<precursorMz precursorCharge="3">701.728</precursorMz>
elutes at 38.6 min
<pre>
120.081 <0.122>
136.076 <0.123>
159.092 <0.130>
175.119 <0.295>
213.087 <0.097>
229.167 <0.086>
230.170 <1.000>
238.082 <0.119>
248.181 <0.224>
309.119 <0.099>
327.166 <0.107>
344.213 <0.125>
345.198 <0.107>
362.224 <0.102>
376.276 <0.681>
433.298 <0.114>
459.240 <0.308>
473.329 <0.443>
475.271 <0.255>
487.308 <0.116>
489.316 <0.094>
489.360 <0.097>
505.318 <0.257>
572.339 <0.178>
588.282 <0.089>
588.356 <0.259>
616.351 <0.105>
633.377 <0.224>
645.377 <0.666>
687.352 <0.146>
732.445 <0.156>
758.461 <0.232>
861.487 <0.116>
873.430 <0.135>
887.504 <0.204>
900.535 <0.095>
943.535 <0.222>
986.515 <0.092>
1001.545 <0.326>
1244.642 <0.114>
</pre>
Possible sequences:
#1 [TMT6plex]-SSAIGIENIQEVQEK[TMT6plex]: high
Modified residues: a TMT 6/10/11-plex tag on the N-terminus and a TMT 6/10/11-plex tag on K15
Theoretical neutral mass: 2102.1625 Da
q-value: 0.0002
Protein: Rap1 GTPase-activating protein (Rap1gap, A0A8I5ZN32)
Measured neutral mass: 2102.162 Da
Labelled peaks:
<pre>
120.081 <0.122> <unassigned>
136.076 <0.123> <unassigned>
159.092 <0.130> <unassigned>
175.119 <0.295> <unassigned>
213.087 <0.097> <unassigned>
229.167 <0.086> <unassigned>
230.170 <1.000> <cleaved tag>
238.082 <0.119> <unassigned>
248.181 <0.224> <unassigned>
309.119 <0.099> <unassigned>
327.166 <0.107> <unassigned>
344.213 <0.125> <unassigned>
345.198 <0.107> <unassigned>
362.224 <0.102> <unassigned>
376.276 <0.681> <y_1>
433.298 <0.114> <unassigned>
459.240 <0.308> <unassigned>
473.329 <0.443> <unassigned>
475.271 <0.255> <b_3>
487.308 <0.116> <y_2-H2O>
489.316 <0.094> <unassigned>
489.360 <0.097> <unassigned>
505.318 <0.257> <y_2>
572.339 <0.178> <unassigned>
588.282 <0.089> <unassigned>
588.356 <0.259> <b_4>
616.351 <0.105> <y_3-NH3>
633.377 <0.224> <y_3>
645.377 <0.666> <b_5>
687.352 <0.146> <unassigned>
732.445 <0.156> <y_4>
758.461 <0.232> <b_6>
861.487 <0.116> <y_5>
873.430 <0.135> <unassigned>
887.504 <0.204> <b_7>
900.535 <0.095> <unassigned>
943.535 <0.222> <unassigned>
986.515 <0.092> <unassigned>
1001.545 <0.326> <b_8>
1244.642 <0.114> <unassigned>
</pre>

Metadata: This one is from Rattus norvegicus. Sample details: material: whole brain. Proteins were digested with trypsin. Precursors were fragmented using HCD; instrument: Orbitrap Fusion.